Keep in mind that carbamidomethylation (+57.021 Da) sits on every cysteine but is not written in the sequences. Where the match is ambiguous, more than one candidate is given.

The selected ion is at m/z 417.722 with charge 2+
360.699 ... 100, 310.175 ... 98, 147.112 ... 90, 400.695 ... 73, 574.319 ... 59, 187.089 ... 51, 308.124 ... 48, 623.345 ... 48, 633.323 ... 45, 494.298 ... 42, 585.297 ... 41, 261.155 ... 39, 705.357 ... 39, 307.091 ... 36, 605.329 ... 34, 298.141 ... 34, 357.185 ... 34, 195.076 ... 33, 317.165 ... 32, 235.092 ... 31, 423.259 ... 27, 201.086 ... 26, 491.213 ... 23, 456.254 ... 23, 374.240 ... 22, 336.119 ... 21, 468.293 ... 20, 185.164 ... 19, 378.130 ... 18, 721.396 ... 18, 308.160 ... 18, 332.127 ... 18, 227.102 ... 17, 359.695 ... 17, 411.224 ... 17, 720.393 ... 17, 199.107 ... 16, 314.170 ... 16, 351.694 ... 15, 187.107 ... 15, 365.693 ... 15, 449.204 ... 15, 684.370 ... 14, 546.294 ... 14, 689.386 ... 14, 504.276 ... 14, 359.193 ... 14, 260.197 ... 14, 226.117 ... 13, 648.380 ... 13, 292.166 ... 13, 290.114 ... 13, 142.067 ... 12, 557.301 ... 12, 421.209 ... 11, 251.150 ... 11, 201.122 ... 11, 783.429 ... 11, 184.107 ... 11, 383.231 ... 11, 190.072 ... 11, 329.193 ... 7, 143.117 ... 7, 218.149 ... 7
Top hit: NPEALYK (prob. 0.99)
Matched intensity: 33%
Bond coverage: 5 of 6
Source protein: Isovaleryl-CoA dehydrogenase (B9G79_12750, A0A1Z3NA68)
Taxon: Bdellovibrio bacteriovorus
Neutral mass: 833.429 Da
Residues whose order the peaks leave open: P2-E3
Ion assignments: y6++ 360.699; y2 310.175; y1 147.112; y4 494.298; y5-H2O 605.329; int PEA 298.141; b2-NH3 195.076; y3 423.259; int PEAL 411.224; y6 720.393; int EAL 314.170; y6-H2O++ 351.694; y2-H2O 292.166; a2 184.107

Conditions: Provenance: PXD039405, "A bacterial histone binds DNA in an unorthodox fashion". The study tests whether the histone-fold protein Bd0055 is an abundant chromatin component in the predatory bacterium Bdellovibrio bacteriovorus. Label-free proteomics was done on whole cell extracts of attack-phase cells and on sucrose-gradient fractions (soluble top fraction versus nucleoid fraction) to measure protein abundance and nucleoid enrichment. This deposit holds whole cell extract runs and top-fraction runs, each in duplicate. Sample conditions: organism: Bdellovibrio bacteriovorus; material: cells; extract: whole cell extract; method: Q Exactive, HCD, 120 min gradient. Cleavage enzyme: trypsin. Fragmentation type: HCD.